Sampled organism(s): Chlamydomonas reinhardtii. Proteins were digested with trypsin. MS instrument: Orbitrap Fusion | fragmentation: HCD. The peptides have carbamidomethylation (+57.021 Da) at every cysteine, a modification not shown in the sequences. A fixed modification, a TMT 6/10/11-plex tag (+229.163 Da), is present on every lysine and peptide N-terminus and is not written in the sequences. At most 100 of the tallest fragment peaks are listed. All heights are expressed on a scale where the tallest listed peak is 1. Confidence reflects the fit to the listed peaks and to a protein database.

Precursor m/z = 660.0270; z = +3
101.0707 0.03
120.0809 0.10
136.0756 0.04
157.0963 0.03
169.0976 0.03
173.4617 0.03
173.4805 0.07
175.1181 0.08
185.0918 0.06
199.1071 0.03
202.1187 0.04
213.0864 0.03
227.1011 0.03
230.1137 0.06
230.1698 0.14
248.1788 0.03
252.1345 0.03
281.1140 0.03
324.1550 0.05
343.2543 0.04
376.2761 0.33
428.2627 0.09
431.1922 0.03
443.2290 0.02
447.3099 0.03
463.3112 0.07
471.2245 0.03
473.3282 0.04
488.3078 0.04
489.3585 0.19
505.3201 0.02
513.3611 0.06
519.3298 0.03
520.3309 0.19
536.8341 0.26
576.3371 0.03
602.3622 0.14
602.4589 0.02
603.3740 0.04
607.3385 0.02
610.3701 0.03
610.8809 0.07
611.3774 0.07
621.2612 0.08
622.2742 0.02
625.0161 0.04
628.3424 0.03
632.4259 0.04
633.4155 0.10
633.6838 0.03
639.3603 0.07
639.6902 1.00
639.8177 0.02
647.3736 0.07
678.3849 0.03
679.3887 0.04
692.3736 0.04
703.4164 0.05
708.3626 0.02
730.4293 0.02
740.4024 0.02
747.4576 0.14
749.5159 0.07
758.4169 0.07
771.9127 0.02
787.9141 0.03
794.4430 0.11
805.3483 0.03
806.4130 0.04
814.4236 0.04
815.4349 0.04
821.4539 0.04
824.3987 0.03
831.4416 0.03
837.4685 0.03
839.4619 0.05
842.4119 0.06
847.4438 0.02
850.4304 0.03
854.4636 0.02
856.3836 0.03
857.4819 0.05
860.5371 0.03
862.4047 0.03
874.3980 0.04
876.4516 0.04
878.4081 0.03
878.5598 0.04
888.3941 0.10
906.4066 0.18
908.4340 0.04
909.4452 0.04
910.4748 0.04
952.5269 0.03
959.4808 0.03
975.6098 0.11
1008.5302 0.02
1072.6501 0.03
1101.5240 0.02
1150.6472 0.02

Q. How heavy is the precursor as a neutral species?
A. The m/z less the proton mass (1.00728), all multiplied by 3, is 1977.059 Da.

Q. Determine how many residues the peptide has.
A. 13 residues in total.

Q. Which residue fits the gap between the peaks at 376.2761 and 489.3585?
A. A gap of 113.0824 fits leucine or isoleucine (L/I), residue mass 113.0841.

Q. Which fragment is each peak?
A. 120.0809 is imm(F); 230.1698 is whole tag; 324.1550 is internal PPE; 376.2761 is y1; 471.2245 is internal PPEF; 488.3078 is y6²⁺; 489.3585 is y2; 536.8341 is y7²⁺; 679.3887 is y10²⁺; 749.5159 is y4; 805.3483 is b5; 842.4119 is b6-CH4SO; 860.5371 is y5-H2O; 878.4081 is a6; 878.5598 is y5; 888.3941 is b6-H2O; 906.4066 is b6; 975.6098 is y6; 1072.6501 is y7

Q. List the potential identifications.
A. DM[+15.9949]EPSTPPEFILK (secure)

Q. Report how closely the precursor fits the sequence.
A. Compared with the calculated m/z (660.0251), the error amounts to +2.9 ppm.

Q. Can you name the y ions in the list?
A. y1, y2, y4, y5, y6, y7 and y10.

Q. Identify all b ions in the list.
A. b5 and b6.

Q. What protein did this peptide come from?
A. Intraflagellar transport protein 56 (DYF13, A8JA42), residues 310 to 322; the same sequence is also encoded elsewhere (other genes: 1).